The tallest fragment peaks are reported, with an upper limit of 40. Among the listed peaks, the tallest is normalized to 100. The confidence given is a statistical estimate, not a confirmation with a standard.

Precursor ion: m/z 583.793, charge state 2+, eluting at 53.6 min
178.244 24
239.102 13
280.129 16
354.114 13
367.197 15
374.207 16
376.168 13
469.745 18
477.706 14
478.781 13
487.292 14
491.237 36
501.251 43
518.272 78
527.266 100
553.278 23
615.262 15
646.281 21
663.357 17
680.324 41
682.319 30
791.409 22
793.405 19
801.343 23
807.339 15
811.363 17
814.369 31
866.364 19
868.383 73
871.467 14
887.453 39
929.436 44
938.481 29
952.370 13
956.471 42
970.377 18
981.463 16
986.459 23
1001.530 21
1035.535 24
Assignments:
mz,ion
280.129,y2 +NF
663.357,y6
791.409,y7 +Q
938.481,y8 +F
469.745,y8²⁺
1035.535,y9 +P
518.272,y9²⁺
376.168,b3 +MPF
887.453,b8
501.251,b9²⁺ +N
Plausible peptides: {"MPFQRAGVNF": "confident, 99%"}
Elemental formula: C53H79N15O13S | Theoretical neutral mass: 1165.5702 Da | Intensity explained: 28% | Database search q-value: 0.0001 | Protein match: SWI/SNF-related matrix-associated actin-dependent regulator of chromatin subfamily A-like protein 1 (SMARCAL1, Q9NZC9) | Residues the ladder does not order: R5-V8
Likely also present: LPYIKQEEF (2+), giving b3 374.207, b4 487.292, y5 680.324, y6 793.405, y7 956.471, b8 1001.530

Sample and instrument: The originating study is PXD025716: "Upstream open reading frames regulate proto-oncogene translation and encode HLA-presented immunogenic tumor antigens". The sample was obtained from Homo sapiens. Sample conditions: material: CD34-enriched hematopoietic progenitor cells from mobilized blood; clinical group: benign (no hematological malignancy); extract: HLA class I peptides (W6/32 immunoaffinity); method: nano-LC-MS/MS, Orbitrap Fusion Lumos, CID, positive. No protease step here; the peptides were measured undigested. Ions fragmented via CID.